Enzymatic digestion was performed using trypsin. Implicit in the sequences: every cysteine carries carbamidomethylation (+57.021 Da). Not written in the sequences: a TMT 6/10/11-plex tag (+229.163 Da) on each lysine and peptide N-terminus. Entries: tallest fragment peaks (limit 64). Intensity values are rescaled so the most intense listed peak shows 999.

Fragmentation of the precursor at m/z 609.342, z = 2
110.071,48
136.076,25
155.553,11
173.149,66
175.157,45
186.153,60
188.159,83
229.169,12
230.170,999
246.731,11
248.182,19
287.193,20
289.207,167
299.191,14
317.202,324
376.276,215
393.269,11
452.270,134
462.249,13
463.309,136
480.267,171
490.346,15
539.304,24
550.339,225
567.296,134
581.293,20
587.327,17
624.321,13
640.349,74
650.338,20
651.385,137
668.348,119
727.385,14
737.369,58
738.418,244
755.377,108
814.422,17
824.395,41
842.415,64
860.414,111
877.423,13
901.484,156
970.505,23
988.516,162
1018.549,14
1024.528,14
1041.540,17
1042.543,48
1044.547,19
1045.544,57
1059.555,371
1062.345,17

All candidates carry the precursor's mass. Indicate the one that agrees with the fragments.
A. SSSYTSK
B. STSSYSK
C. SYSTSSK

Final answer: C, SYSTSSK.

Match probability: 0.99
Peak annotations:
376.276: y1
463.309: y2
550.339: y3
651.385: y4
738.418: y5
901.484: y6
317.202: b1
480.267: b2
567.296: b3
668.348: b4
755.377: b5
842.415: b6
462.249: b2-H2O
650.338: b4-H2O
737.369: b5-H2O
824.395: b6-H2O
289.207: a1
452.270: a2
539.304: a3
640.349: a4
727.385: a5
136.076: imm Y
230.170: cleaved tag